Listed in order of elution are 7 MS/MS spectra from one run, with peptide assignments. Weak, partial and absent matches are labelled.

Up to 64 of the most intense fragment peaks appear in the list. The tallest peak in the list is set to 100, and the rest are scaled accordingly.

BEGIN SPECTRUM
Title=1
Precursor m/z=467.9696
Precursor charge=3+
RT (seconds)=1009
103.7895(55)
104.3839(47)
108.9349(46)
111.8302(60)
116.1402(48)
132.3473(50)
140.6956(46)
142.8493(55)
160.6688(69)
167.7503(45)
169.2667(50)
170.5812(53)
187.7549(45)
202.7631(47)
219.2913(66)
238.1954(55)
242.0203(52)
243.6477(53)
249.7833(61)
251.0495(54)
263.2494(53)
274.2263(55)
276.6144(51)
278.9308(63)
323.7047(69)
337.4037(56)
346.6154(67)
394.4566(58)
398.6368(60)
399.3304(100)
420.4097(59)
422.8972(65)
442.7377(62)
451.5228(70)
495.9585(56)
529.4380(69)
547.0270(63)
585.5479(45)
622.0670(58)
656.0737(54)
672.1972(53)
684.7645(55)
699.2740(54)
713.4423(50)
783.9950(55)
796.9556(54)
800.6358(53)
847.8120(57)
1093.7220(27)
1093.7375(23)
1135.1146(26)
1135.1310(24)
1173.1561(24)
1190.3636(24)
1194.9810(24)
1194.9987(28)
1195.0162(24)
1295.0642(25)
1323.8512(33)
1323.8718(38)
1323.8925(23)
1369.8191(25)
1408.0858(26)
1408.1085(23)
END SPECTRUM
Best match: no peptide assigned

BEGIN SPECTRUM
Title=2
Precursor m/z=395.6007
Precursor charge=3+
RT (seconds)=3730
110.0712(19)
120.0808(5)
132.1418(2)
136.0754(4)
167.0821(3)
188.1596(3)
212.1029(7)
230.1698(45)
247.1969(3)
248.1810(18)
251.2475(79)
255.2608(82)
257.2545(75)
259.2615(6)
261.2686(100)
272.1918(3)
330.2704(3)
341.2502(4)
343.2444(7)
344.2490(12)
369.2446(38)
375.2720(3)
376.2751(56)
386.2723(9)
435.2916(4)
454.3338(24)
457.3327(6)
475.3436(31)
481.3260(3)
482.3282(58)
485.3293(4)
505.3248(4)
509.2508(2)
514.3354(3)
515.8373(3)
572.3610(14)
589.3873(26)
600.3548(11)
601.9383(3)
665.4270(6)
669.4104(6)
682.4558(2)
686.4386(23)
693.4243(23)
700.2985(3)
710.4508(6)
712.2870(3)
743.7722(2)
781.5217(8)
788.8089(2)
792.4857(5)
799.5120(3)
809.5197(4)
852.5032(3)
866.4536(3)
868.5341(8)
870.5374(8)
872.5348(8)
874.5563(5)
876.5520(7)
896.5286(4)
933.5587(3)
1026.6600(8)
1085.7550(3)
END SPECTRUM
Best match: (+229.16)-RGGPIVK(+229.16)
Certainty: low
Interpreted peaks: intact tag at 230.1698 | y4^2+ at 343.2444 | y1 at 376.2751 | b1 at 386.2723 | y2-H2O at 457.3327 | y2 at 475.3436 | a5 at 682.4558 | b5-NH3 at 693.4243 | b5 at 710.4508 | a6 at 781.5217 | b6-NH3 at 792.4857 | b6 at 809.5197

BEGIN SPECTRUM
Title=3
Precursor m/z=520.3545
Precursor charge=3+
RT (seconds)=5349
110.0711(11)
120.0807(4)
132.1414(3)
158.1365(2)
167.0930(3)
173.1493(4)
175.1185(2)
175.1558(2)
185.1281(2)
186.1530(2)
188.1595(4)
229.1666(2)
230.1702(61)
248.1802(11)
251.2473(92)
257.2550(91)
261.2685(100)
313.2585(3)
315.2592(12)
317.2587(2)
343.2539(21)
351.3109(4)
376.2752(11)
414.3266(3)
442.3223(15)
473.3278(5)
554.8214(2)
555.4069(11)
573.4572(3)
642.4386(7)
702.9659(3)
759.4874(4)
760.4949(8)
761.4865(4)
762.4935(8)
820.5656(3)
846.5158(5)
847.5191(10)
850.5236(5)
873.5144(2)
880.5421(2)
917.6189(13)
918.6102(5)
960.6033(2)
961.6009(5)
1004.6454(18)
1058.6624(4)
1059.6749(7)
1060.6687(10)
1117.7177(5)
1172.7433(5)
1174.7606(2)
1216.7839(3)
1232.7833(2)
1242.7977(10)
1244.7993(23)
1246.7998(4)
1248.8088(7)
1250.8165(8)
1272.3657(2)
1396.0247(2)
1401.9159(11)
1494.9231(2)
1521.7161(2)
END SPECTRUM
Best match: (+229.16)-IVISPSK(+229.16)K(+229.16)
Certainty: fairly high
Calculated mass: 1558.0426 Da
Explained intensity: 25%
Interpreted peaks: intact tag at 230.1702 | a1 at 315.2592 | b1 at 343.2539 | y1 at 376.2752 | a2 at 414.3266 | b2 at 442.3223 | b3 at 555.4069 | b4 at 642.4386 | y3 at 820.5656 | y4 at 917.6189 | y5 at 1004.6454

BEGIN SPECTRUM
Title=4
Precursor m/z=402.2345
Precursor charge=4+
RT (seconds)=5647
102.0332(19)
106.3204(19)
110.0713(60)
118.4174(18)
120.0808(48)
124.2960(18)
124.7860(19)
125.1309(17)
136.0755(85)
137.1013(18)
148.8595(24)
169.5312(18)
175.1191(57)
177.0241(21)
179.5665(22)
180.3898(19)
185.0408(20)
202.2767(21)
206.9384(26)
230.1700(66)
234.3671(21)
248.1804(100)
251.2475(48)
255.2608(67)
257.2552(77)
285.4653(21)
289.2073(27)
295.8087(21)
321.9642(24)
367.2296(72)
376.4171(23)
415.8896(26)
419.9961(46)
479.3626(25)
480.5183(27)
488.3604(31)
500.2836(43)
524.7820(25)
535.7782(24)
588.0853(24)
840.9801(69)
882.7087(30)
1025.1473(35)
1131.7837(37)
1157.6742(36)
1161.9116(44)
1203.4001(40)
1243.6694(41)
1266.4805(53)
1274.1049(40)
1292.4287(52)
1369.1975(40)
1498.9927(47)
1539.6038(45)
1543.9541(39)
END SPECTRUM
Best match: not identified

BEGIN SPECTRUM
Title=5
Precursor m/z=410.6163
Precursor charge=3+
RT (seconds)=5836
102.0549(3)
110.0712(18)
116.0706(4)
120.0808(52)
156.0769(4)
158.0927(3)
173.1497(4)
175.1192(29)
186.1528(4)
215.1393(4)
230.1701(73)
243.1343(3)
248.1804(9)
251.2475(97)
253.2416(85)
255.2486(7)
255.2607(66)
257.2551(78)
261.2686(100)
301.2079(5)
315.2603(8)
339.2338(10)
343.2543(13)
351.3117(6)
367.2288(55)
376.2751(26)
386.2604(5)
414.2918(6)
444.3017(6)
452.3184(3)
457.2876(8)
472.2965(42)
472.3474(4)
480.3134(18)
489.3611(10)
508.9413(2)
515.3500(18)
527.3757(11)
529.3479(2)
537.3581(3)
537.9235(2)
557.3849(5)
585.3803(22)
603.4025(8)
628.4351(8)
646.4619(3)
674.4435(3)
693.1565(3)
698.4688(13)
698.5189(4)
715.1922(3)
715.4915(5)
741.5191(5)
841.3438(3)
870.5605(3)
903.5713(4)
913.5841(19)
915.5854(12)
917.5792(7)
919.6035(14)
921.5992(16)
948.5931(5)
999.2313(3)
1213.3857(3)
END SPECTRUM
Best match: none found

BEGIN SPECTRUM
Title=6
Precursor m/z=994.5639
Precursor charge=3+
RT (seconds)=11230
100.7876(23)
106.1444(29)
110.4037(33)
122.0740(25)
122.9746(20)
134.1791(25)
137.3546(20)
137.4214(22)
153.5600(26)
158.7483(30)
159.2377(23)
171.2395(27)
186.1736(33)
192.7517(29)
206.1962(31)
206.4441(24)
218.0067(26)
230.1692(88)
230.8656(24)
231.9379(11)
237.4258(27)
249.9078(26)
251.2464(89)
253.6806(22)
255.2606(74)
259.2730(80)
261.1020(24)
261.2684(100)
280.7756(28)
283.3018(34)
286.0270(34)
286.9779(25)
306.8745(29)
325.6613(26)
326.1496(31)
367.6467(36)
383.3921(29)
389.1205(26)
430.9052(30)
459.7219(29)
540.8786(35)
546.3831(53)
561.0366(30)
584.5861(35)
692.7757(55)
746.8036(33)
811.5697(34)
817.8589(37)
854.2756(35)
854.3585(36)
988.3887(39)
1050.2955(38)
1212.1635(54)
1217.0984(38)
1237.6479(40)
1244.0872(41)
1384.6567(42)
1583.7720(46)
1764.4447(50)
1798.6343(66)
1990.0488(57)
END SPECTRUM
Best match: not identified

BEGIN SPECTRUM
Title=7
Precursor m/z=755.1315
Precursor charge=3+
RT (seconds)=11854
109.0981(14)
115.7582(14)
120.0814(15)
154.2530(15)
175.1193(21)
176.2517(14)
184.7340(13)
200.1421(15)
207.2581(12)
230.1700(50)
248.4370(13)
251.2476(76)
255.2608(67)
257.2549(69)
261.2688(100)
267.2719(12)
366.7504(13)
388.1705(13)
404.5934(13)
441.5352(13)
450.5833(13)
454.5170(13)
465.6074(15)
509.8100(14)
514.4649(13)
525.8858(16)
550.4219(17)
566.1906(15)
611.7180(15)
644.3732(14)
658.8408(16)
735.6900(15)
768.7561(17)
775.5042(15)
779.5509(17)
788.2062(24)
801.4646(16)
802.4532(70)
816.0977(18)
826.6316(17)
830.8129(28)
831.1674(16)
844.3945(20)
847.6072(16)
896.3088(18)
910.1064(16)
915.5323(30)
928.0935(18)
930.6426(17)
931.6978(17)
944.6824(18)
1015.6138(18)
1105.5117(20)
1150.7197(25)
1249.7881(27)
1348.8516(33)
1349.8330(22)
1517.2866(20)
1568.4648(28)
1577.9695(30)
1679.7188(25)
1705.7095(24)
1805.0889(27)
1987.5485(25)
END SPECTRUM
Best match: (+42.01)-SSLK(+229.16)DIVVLYQTLK(+229.16)R
Certainty: low
Interpreted peaks: y1 at 175.1193 | intact tag at 230.1700 | b12-NH3^2+ at 801.4646 | b5 at 802.4532 | b6 at 915.5323 | y7 at 1150.7197 | y8 at 1249.7881 | y9 at 1348.8516

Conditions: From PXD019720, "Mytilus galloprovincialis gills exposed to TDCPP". The sample was prepared from Mytilus galloprovincialis. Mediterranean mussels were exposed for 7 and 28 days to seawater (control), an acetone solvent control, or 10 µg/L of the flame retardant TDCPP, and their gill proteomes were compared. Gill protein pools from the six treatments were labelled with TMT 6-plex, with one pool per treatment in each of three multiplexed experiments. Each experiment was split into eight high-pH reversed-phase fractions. The sample was digested using trypsin. MS used: LTQ Orbitrap Elite.